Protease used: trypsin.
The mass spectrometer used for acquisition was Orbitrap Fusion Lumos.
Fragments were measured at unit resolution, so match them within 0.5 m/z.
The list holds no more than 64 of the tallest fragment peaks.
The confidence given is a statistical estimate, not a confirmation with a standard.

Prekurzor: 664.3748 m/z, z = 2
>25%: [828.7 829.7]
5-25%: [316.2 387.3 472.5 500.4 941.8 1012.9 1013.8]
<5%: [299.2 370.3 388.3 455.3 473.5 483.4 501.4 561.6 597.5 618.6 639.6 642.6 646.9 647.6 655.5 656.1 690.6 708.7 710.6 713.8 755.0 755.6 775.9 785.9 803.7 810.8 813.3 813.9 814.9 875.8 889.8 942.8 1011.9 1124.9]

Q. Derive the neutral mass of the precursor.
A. 1326.735 Da, the result of (m/z minus 1.00728) times 2.

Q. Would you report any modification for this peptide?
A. No modification to report.

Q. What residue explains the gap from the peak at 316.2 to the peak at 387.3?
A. The residue matching the gap of 71.1 is alanine (A), residue mass 71.0.

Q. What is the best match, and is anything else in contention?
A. WEAIPLGPFLGK (secure)

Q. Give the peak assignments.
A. b2 316.2, b3 387.3, b3 M+1 388.3, a4 472.5, b4-NH3 483.4, b4 500.4, b4 M+1 501.4, y6 618.6, y8 828.7, y8 M+1 829.7, y9 941.8, y9 M+1 942.8, y10 1012.9, y10 M+1 1013.8